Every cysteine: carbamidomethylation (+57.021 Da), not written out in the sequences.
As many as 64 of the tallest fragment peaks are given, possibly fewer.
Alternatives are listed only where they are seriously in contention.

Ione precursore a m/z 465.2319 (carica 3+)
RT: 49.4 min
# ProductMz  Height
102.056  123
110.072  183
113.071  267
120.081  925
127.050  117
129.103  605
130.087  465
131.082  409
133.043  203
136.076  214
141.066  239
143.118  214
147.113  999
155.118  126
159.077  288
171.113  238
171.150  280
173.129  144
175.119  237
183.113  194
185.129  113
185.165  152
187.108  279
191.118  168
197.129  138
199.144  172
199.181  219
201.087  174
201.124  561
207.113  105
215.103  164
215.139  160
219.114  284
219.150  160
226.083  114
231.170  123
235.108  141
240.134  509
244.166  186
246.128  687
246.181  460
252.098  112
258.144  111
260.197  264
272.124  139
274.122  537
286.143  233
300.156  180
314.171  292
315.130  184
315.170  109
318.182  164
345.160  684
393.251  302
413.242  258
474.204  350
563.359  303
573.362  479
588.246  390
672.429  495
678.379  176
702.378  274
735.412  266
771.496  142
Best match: CLAENAGDVAFVK
Probability: 99%
PTMs: only the fixed ones
Calculated mass: 1392.6708 Da
Precursor error: +2.2 ppm
Intensity explained: 49%
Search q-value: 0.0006
Observed mass: 1392.674 Da
Peaks accounted for: 147.113 is y1; 246.181 is y2; 393.251 is y3; 197.129 is y3++; 563.359 is y5; 678.379 is y6; 735.412 is y7; 274.122 is b2; 345.160 is b3; 474.204 is b4; 588.246 is b5; 129.103 is y1-H2O; 130.087 is y1-NH3; 133.043 is a1; 246.128 is a2; 272.124 is int GDV; 286.143 is int DVA; 314.171 is int LAE; 315.130 is int AEN; 318.182 is int VAF; 102.056 is immonium E; 120.081 is immonium F; 315.170 is int LAE 13C

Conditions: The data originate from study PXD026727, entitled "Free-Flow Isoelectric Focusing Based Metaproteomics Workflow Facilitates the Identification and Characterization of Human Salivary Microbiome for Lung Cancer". A metaproteomics workflow combining differential centrifugation, filtration and free-flow isoelectric focusing (FFIEF) was developed to reduce host interference and enrich low-abundant bacteria in saliva. Pooled saliva microbiome samples from healthy subjects and lung cancer patients were fractionated into 8 FFIEF fractions and compared to characterise lung cancer-associated bacteria and functions. Enzymatic digestion was performed using trypsin. Peptides were fragmented with HCD and the spectra were recorded on Q Exactive Plus.